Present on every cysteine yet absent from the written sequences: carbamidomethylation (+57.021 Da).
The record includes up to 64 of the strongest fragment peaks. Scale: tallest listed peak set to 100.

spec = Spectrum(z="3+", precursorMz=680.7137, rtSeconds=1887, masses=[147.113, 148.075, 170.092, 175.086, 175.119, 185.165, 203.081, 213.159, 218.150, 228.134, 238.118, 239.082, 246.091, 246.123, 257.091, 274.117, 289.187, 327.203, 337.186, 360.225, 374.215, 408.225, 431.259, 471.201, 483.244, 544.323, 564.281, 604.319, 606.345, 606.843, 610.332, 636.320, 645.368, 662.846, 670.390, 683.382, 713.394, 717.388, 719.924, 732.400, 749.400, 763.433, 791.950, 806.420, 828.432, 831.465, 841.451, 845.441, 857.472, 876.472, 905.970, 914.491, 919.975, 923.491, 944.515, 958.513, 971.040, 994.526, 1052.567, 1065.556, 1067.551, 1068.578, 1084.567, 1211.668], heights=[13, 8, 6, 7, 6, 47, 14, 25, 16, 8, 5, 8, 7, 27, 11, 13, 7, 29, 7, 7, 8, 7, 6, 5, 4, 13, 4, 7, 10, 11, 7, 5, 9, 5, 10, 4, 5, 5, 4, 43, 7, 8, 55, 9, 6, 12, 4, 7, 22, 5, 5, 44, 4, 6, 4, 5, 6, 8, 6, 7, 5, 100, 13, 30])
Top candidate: VLNMGSVKPIDRDAIAAAAK (0.99)
Elemental formula: C88H154N26O27S
Monoisotopic mass: 2039.1197 Da
Explained intensity: 46%
Bond coverage: 13 of 19
Order taken from the database: P9-I15
Fragment matches: 791.950 is y16++; 185.165 is a2; 914.491 is y18++; 1211.668 is y12; 327.203 is b3; 213.159 is b2; 857.472 is y17++; 218.150 is y2; 147.113 is y1; 606.843 is y12++ iso1; 670.390 is y13++; 606.345 is y12++; 763.433 is y15++; 228.134 is LN internal; 360.225 is y4; 246.091 is NM internal; 289.187 is y3; 971.040 is y19++; 431.259 is y5; 876.472 is b17++; 905.970 is y18-NH3++; 719.924 is y14++

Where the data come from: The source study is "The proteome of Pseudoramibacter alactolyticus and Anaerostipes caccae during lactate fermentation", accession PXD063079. The study's record names Anaerostipes caccae and Pseudoramibacter alactolyticus. Sample conditions: material: cells; time: mid-exponential phase. The protease used was trypsin. Fragment spectra were generated by HCD and measured on Q Exactive.